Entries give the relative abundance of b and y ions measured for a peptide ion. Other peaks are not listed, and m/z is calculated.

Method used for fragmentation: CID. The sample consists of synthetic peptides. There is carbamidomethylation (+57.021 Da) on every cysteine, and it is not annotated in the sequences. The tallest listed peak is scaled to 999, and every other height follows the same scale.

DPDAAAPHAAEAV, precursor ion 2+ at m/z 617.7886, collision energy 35
(189.123; 20) "y2"
(213.087; 50) "b2"
(318.166; 20) "y3"
(328.114; 160) "b3"
(389.203; 10) "y4"
(399.151; 280) "b4"
(459.209; 40) "b10++"
(460.240; 20) "y5"
(470.188; 500) "b5"
(511.749; 20) "y11++"
(523.731; 320) "b11++"
(541.225; 430) "b6"
(559.249; 999) "b12++"
(597.299; 90) "y6"
(638.278; 20) "b7"
(694.352; 519) "y7"
(765.389; 509) "y8"
(775.337; 30) "b8"
(836.426; 549) "y9"
(846.374; 40) "b9"
(907.463; 100) "y10"
(917.411; 80) "b10"
(1022.490; 50) "y11"
(1046.454; 160) "b11"
(1117.491; 70) "b12"

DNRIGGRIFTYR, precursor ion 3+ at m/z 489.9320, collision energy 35
(385.207; 999) "b7++"
(439.230; 666) "y3"
(541.809; 999) "y9++"
(565.807; 333) "b10++"
(586.298; 999) "y4"
(647.339; 666) "b11++"
(699.382; 999) "y5"

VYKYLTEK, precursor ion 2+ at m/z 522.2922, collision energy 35
(263.139; 120) "b2"
(276.155; 30) "y2"
(377.203; 100) "y3"
(391.234; 380) "b3"
(472.758; 430) "y7++"
(490.287; 150) "y4"
(554.297; 70) "b4"
(653.350; 759) "y5"
(667.381; 60) "b5"
(768.429; 40) "b6"
(781.445; 999) "y6"
(897.472; 90) "b7"
(944.509; 130) "y7"

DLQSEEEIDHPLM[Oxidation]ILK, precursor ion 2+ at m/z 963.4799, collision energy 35
(444.209; 125) "b4"
(520.316; 125) "y4"
(573.251; 62) "b5"
(633.400; 62) "y5"
(647.283; 187) "b11++"
(702.294; 187) "b6"
(703.825; 125) "b12++"
(730.453; 999) "y6"
(741.879; 62) "y12++"
(777.343; 187) "b13++"
(785.395; 375) "y13++"
(831.337; 500) "b7"
(833.885; 125) "b14++"
(849.424; 375) "y14++"
(867.512; 874) "y7"
(890.427; 125) "b15++"
(905.966; 312) "y15++"
(944.421; 375) "b8"
(982.539; 562) "y8"
(1059.448; 187) "b9"
(1095.623; 437) "y9"
(1196.507; 874) "b10"
(1224.666; 375) "y10"
(1353.708; 375) "y11"
(1406.643; 187) "b12"
(1482.751; 125) "y12"
(1553.679; 187) "b13"
(1569.783; 187) "y13"
(1666.763; 187) "b14"
(1779.847; 187) "b15"

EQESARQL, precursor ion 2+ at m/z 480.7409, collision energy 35
(258.108; 75) "b2"
(260.160; 151) "y2"
(351.164; 75) "b6++"
(352.190; 170) "y6++"
(387.151; 38) "b3"
(415.194; 151) "b7++"
(416.262; 999) "y3"
(487.299; 358) "y4"
(574.331; 622) "y5"
(701.321; 57) "b6"
(703.373; 415) "y6"
(831.432; 19) "y7"

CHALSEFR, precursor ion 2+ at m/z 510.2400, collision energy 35
(175.119; 20) "y1"
(269.635; 20) "y4++"
(298.097; 569) "b2"
(322.187; 619) "y2"
(369.134; 280) "b3"
(430.225; 220) "y7++"
(451.230; 50) "y3"
(482.218; 170) "b4"
(538.262; 330) "y4"
(569.250; 30) "b5"
(651.346; 410) "y5"
(698.293; 300) "b6"
(722.383; 999) "y6"
(845.361; 30) "b7"

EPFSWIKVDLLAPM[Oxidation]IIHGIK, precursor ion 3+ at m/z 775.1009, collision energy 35
(317.218; 80) "y3"
(340.726; 60) "y6++"
(414.244; 20) "y7++"
(454.277; 80) "y4"
(461.203; 10) "b4"
(462.770; 759) "y8++"
(498.289; 240) "y9++"
(551.782; 10) "b9++"
(554.831; 30) "y10++"
(567.361; 60) "y5"
(608.324; 20) "b10++"
(611.373; 160) "y11++"
(647.282; 30) "b5"
(664.866; 30) "b11++"
(668.886; 40) "y12++"
(680.445; 80) "y6"
(700.385; 90) "b12++"
(718.421; 110) "y13++"
(748.911; 20) "b13++"
(760.366; 50) "b6"
(782.468; 50) "y14++"
(822.429; 10) "b14++"
(827.481; 50) "y7"
(839.010; 130) "y15++"
(888.461; 20) "b7"
(924.534; 999) "y8"
(932.050; 80) "y16++"
(975.566; 80) "y17++"
(987.530; 20) "b8"
(995.571; 390) "y9"
(1004.042; 60) "b17++"
(1032.553; 30) "b18++"
(1049.100; 400) "y18++"
(1089.095; 110) "b19++"
(1097.626; 10) "y19++"
(1102.557; 30) "b9"
(1108.655; 30) "y10"
(1328.725; 10) "b11"
(1399.762; 50) "b12"

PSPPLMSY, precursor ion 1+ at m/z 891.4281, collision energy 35
(492.282; 20) "b5"
(610.291; 20) "y5"
(623.322; 100) "b6"
(707.343; 999) "y6"
(710.354; 70) "b7"
(794.375; 10) "y7"

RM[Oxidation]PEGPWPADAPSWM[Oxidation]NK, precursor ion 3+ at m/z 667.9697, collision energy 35
(304.144; 20) "b2"
(342.660; 30) "b6++"
(389.681; 150) "y6++"
(408.191; 30) "y3"
(425.200; 50) "y7++"
(435.700; 140) "b7++"
(482.713; 20) "y8++"
(484.226; 70) "b8++"
(519.745; 130) "b9++"
(530.239; 30) "b4"
(566.758; 879) "y10++"
(577.258; 170) "b10++"
(587.261; 40) "b5"
(594.270; 50) "y4"
(612.777; 999) "b11++"
(659.798; 220) "y11++"
(661.303; 280) "b12++"
(681.302; 30) "y5"
(684.313; 20) "b6"
(704.819; 40) "b13++"
(708.324; 40) "y12++"
(736.835; 30) "y13++"
(778.355; 539) "y6"
(797.859; 40) "b14++"
(801.356; 10) "y14++"
(849.392; 110) "y7"
(870.393; 490) "b7"
(871.377; 240) "b15++"
(923.400; 20) "y16++"
(928.398; 60) "b16++"
(964.419; 120) "y8"
(1035.456; 40) "y9"
(1038.483; 10) "b9"
(1132.509; 100) "y10"
(1153.510; 20) "b10"
(1224.547; 60) "b11"

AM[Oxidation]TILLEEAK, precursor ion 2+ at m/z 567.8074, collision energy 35
(218.150; 71) "y2"
(219.080; 285) "b2"
(320.127; 143) "b3"
(347.193; 107) "y3"
(433.212; 178) "b4"
(476.235; 321) "y4"
(532.289; 71) "y9++"
(546.296; 107) "b5"
(589.319; 357) "y5"
(659.380; 107) "b6"
(702.403; 820) "y6"
(788.422; 71) "b7"
(815.487; 357) "y7"
(916.535; 999) "y8"
(917.465; 535) "b8"
(988.502; 36) "b9"

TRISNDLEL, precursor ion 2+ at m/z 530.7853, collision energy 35
(258.156; 50) "b2"
(261.145; 100) "y2"
(344.175; 10) "b6++"
(371.240; 30) "b3"
(374.229; 20) "y3"
(400.717; 100) "b7++"
(458.272; 30) "b4"
(465.238; 999) "b8++"
(489.255; 20) "y4"
(572.315; 50) "b5"
(603.298; 10) "y5"
(687.342; 90) "b6"
(690.330; 20) "y6"
(800.426; 509) "b7"
(803.415; 60) "y7"
(929.469; 500) "b8"

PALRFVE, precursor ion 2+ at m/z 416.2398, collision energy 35
(148.060; 342) "y1"
(169.097; 314) "b2"
(219.645; 86) "b4++"
(247.129; 100) "y2"
(282.181; 57) "b3"
(293.179; 185) "b5++"
(342.713; 999) "b6++"
(394.197; 71) "y3"
(438.282; 114) "b4"
(550.298; 185) "y4"
(585.351; 171) "b5"
(663.382; 985) "y5"
(684.419; 699) "b6"
(734.420; 585) "y6"

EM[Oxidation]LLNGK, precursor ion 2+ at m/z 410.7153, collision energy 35
(204.134; 344) "y2"
(277.085; 34) "b2"
(318.177; 999) "y3"
(346.194; 34) "y6++"
(390.169; 23) "b3"
(431.261; 505) "y4"
(544.345; 368) "y5"